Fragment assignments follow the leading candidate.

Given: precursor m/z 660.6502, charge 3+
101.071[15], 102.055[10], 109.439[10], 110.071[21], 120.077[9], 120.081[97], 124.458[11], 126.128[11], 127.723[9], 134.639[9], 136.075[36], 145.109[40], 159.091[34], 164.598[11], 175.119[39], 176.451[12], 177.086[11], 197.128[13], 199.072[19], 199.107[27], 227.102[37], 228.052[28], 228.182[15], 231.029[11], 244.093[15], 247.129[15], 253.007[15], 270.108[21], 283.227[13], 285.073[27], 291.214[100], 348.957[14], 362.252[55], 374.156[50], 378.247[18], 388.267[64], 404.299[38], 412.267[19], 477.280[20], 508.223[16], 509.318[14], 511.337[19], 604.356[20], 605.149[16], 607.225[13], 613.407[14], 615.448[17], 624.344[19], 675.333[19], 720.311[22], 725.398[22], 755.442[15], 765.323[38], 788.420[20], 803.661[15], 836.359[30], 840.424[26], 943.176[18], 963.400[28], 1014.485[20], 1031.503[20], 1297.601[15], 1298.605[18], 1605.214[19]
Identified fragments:
101.071  imm. Q
102.055  imm. E
145.109  tag ion
159.091  imm. W
175.119  y1
508.223  b3
675.333  y4
765.323  b5
788.420  y5
836.359  b6
1014.485  y7-NH3
1031.503  y7
ID: [+144.1021]-M[+15.9949]TDQEAIQDLWQWR (0.99)
Chemical formula: C84[13C]3H130N23[15N]O27S
Theoretical neutral mass: 1978.9329 Da
Mass error: -2.1 ppm
Intensity explained: 20%
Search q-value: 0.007
Protein match: Nucleophosmin (Npm1, Q61937)
Position in protein: 276-289
Protein's organism: Mus musculus

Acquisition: The material is from Mus musculus. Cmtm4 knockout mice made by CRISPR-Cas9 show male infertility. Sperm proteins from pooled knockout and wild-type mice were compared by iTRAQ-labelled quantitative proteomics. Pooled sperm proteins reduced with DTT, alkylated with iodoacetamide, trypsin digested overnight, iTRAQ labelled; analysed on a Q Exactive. Sample details: material: sperm; itraq mix: Cmtm4 knockout and wild type. The digesting enzyme was trypsin. These spectra were measured on Q Exactive.